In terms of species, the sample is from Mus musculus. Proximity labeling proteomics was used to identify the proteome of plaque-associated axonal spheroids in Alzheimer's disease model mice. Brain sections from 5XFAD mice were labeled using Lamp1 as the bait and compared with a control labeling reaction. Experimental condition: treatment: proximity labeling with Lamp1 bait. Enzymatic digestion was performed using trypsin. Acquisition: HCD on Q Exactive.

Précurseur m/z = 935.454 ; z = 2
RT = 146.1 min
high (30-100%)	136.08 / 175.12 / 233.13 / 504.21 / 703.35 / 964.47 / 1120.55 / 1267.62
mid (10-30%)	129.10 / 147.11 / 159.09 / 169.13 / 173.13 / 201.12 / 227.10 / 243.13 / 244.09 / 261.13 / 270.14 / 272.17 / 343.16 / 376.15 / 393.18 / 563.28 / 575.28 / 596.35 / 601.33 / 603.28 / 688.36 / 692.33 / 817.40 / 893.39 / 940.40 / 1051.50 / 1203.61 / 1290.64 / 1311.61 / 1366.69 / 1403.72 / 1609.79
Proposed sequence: M[Oxidation]IDQVFGVFESPELSR
Assignment confidence: near certain, 99%
Formula: C83H128N20O27S; Calculated monoisotopic mass: 1868.8979 Da; Matched intensity: 60%; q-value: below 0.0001; Protein's organism: Mus musculus; Order taken from the database: M1-I2, G7-V8, P12-S15
Fragment matches: [(175.12, "y_1+"), (601.33, "y_5+"), (688.36, "y_6+"), (817.40, "y_7+"), (964.47, "y_8+"), (1120.55, "y_10+"), (1267.62, "y_11+"), (1366.69, "y_12+"), (1609.79, "y_14+"), (261.13, "b_2+"), (376.15, "b_3+"), (504.21, "b_4+"), (603.28, "b_5+"), (233.13, "a_2+"), (575.28, "a_5+"), (173.13, "internal LS-CO"), (201.12, "internal LS"), (227.10, "internal PE"), (243.13, "internal EL"), (244.09, "internal DQ"), (343.16, "internal DQV")]